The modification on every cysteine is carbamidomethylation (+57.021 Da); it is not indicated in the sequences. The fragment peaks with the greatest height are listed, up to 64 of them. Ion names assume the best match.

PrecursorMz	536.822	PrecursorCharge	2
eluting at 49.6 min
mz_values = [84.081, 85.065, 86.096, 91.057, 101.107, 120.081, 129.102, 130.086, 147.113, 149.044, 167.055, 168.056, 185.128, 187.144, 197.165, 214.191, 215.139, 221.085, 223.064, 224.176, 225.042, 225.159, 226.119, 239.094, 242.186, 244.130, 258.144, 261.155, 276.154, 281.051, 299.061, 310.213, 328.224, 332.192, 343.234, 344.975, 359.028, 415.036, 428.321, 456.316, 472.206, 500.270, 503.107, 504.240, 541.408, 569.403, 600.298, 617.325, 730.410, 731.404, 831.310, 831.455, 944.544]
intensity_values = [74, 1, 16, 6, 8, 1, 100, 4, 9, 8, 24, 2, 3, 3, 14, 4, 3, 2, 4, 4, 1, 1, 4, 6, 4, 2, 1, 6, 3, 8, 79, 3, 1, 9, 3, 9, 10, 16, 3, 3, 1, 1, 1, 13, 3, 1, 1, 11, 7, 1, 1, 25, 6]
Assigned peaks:
147.113	y1
261.155	y2
332.192	y3
504.240	y5
617.325	y6
730.410	y7
831.455	y8
944.544	y9
242.186	b2
343.234	b3
456.316	b4
569.403	b5
129.102	y1-H2O
130.086	y1-NH3
244.130	y2-NH3
600.298	y6-NH3
224.176	b2-H2O
225.159	b2-NH3
101.107	a1
214.191	a2
428.321	a4
541.408	a5
310.213	internal-ITL-H2O
328.224	internal-ITL
84.081	immonium K-NH3
86.096	immonium L/I
Sequences that fit: {"KITLIGDANK": "99%"}
Modifications: none
Elemental formula: C47H85N13O15
Calculated monoisotopic mass: 1071.6288 Da
Explained intensity: 60%
Bond coverage: 8 of 9
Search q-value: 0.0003
Source protein: CAG pathogenicity island protein 12 (cagT, P97245)
Residues: 92-101
Organism: Helicobacter pylori
Precursor neutral mass: 1071.629 Da

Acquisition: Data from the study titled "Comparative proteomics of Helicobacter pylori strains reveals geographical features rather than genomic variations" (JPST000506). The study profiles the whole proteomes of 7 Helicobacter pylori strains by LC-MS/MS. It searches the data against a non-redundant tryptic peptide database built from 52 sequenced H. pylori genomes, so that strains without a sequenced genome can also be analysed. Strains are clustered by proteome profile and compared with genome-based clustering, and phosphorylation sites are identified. The protease used was trypsin.